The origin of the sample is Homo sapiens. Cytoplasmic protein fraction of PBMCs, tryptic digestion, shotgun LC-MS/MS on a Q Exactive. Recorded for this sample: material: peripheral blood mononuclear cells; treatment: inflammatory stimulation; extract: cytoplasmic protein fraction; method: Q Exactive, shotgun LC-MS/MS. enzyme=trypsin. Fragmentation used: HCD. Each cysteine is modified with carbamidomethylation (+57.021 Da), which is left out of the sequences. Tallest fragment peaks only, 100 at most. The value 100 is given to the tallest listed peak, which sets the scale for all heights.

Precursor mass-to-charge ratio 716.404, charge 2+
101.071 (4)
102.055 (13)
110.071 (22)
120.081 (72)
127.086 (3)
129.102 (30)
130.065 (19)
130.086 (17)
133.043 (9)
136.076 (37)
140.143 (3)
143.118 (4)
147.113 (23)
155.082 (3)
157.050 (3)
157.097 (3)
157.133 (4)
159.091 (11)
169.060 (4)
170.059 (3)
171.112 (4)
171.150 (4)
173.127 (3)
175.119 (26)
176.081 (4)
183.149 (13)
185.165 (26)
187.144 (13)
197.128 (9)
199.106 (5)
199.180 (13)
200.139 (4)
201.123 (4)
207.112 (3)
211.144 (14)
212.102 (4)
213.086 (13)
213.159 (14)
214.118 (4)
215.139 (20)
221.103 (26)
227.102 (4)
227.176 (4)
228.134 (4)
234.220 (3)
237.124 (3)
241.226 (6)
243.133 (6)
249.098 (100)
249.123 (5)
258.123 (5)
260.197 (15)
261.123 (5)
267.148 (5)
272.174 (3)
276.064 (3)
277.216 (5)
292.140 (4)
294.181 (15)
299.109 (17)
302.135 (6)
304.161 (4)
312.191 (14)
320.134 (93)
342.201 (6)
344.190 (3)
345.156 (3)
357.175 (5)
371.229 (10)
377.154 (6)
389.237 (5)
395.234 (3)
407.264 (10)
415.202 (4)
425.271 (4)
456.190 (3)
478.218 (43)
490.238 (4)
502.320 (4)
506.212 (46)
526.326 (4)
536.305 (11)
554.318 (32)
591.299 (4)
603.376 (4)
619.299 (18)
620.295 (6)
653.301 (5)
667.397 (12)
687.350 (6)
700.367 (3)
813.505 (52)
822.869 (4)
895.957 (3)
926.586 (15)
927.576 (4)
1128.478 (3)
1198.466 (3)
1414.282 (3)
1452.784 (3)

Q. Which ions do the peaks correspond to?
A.
m/z 101.071: Q immonium
m/z 102.055: E immonium
m/z 110.071: H immonium
m/z 129.102: y_1-H2O
m/z 130.086: y_1-NH3
m/z 147.113: y_1
m/z 159.091: W immonium
m/z 221.103: a_2
m/z 249.098: b_2
m/z 260.197: y_2
m/z 292.140: a_3
m/z 294.181: internal PLT-H2O
m/z 312.191: internal PLT
m/z 320.134: b_3
m/z 371.229: y_3-H2O
m/z 389.237: y_3
m/z 407.264: y_7++
m/z 478.218: a_4
m/z 502.320: y_4
m/z 506.212: b_4
m/z 554.318: internal PLTIE
m/z 591.299: a_5
m/z 603.376: y_5
m/z 619.299: b_5
m/z 667.397: internal PLTIEI
m/z 813.505: y_7
m/z 926.586: y_8

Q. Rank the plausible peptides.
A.
1) [-17.0265]-QHAWLPLTIEIK (prob. 99%)

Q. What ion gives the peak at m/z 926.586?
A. The ion y_8 accounts for m/z 926.586: the last 8 residues (LPLTIEIK), charge 1+.

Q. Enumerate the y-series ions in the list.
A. y1, y2, y3, y4, y5, y7 and y8.

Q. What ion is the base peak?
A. The ion b_2 accounts for m/z 249.098: the first 2 residues (QH), charge 1+.

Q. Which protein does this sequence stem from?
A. T-cell leukemia/lymphoma protein 1A (TCL1A, P56279), residues 31 to 42.